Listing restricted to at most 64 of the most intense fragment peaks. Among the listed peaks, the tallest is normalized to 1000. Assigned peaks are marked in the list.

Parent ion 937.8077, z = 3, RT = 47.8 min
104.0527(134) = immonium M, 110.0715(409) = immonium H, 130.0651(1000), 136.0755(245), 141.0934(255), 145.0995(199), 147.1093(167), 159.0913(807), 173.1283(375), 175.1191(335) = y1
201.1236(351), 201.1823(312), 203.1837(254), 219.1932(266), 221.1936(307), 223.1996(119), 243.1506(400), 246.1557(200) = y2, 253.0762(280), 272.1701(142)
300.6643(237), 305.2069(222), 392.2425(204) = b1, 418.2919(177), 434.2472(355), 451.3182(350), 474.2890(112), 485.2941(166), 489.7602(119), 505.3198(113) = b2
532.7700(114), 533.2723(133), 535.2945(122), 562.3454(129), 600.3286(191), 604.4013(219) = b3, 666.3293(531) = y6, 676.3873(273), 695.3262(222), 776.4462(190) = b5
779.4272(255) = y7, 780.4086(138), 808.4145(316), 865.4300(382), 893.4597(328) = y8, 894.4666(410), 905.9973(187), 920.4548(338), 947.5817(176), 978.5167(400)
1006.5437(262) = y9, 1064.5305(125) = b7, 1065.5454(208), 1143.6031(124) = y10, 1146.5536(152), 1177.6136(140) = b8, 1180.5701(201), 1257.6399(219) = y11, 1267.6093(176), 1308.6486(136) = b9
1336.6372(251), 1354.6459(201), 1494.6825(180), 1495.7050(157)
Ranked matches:
* [iTRAQ8plex]-SLVGDQC[Carbamidomethyl]LMFVNHLNLPHGEAR - confident, 99%
Formula: C115[13C]7H195N36[15N]O35S2
Calculated monoisotopic mass: 2810.4263 Da
Precursor mass error: -8.9 ppm
Intensity explained: 24%
Backbone bonds with an ion: 15 of 21
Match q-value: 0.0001

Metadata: Derived from Penaeus vannamei. The sample: material: hepatopancreas; treatment: white spot syndrome virus infection; time: 12 h post infection. The proteins had been digested by trypsin. MS used: Q Exactive HF.